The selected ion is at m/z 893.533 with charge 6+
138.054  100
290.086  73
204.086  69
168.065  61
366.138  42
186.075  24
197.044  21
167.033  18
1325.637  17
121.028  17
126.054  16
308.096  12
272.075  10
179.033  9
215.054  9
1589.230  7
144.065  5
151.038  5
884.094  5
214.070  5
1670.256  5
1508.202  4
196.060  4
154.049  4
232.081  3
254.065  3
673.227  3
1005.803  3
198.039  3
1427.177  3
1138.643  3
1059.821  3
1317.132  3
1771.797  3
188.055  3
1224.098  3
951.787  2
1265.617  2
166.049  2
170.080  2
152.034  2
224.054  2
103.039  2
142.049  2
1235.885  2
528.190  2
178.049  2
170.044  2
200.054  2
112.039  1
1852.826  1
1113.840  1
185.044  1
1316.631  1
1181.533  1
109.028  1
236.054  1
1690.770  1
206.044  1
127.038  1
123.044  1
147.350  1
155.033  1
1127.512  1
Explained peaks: no assignments
What it could be: no peptide assigned
Precursor neutral mass: 5355.154 Da

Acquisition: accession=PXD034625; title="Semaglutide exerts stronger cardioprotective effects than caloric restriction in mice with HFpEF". The sample was sourced from Mus musculus. Sample conditions: material: blood plasma. Digestion protease: trypsin. Fragmentation was done with HCD.